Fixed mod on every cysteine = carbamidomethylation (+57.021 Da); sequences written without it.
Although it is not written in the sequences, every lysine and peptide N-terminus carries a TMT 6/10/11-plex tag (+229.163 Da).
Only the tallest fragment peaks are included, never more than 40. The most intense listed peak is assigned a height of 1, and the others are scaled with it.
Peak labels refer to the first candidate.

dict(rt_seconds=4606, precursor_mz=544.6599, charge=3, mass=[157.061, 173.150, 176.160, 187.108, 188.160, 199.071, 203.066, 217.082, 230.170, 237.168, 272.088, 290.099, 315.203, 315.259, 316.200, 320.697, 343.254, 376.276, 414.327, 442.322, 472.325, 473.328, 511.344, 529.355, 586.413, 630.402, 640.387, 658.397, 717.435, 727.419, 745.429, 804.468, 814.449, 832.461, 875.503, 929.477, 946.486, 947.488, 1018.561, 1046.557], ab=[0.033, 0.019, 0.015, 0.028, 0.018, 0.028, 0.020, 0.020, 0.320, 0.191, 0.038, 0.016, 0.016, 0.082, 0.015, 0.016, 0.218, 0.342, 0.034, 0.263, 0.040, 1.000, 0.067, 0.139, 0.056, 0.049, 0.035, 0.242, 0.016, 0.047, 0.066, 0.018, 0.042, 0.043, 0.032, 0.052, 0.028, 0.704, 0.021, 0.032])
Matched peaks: y1 +K at 376.276; y2 +P at 473.328; y2++ at 237.168; y3 +L at 586.413; b1 +L at 343.254; b2 +V at 442.322; b3 +S at 529.355; b4 +E at 658.397; b5 +S at 745.429; b6 +S at 832.461; b7 +D at 947.488; b8 +V at 1046.557; b3-H2O at 511.344; b4-H2O at 640.387; b5-H2O at 727.419; b6-H2O at 814.449; b7-H2O at 929.477; a1 at 315.259; a2 at 414.327; a4 at 630.402; a5 at 717.435; a6 at 804.468; a8 at 1018.561; internal VS at 187.108; internal SE-H2O at 199.071; internal SD at 203.066; internal SE at 217.082; internal SSD-H2O at 272.088; internal SSD at 290.099; intact tag at 230.170
Top candidate: LVSESSDVLPK (prob. 99%)
Modified residues: only the fixed ones; Theoretical neutral mass: 1630.9547 Da; Explained intensity: 95%; Cleavages seen: 10 of 10; Taxon: Homo sapiens; Order not shown by the fragments: none

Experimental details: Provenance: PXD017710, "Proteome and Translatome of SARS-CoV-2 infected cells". Species sampled: Homo sapiens. Sample details: run type: fraction series; material: cells; fraction: 5. Protease used: trypsin. For these measurements the instrument was Q Exactive HF and fragmentation was done by HCD.